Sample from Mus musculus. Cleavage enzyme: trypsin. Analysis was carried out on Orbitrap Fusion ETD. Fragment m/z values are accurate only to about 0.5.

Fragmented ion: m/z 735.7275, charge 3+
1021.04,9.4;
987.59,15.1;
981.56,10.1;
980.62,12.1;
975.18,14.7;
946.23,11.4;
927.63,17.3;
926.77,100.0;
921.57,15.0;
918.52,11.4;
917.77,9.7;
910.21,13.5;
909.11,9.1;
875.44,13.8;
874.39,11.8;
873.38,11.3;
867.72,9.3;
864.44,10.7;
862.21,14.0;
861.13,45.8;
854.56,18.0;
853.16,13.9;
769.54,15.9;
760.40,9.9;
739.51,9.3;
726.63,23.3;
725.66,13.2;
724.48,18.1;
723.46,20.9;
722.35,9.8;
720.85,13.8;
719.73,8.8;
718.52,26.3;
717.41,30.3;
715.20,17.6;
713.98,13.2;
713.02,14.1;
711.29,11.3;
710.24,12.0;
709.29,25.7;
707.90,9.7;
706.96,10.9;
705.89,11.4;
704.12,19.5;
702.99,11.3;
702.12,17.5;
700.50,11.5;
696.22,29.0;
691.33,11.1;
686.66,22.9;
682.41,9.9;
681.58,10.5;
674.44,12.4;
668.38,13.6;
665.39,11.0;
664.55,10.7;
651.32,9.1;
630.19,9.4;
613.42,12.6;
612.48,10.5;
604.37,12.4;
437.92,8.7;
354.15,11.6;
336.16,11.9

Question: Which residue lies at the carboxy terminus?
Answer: T = threonine.

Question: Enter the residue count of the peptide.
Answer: Its length is 21 residues.

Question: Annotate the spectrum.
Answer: [(354.15, "y3+"), (630.19, "y5+"), (613.42, "y11++"), (769.54, "y15++"), (918.52, "y18++"), (668.38, "b6+"), (739.51, "b7+"), (980.62, "b10+"), (926.77, "b18++"), (975.18, "b19++")]

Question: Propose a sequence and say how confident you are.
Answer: KLQQGIAPSGPAGELKFEPHT (near certain)

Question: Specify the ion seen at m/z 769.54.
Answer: The annotation at m/z 769.54 is y15++, which stands for the last 15 residues (APSGPAGELKFEPHT), charge 2+.

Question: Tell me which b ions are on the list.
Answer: b6, b7, b10, b18 and b19.

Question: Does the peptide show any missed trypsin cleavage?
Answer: The peptide has 2, after K1 and K16.

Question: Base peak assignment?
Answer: The peak at m/z 926.77 is the ion b18++, which here means the first 18 residues (KLQQGIAPSGPAGELKFE), charge 2+.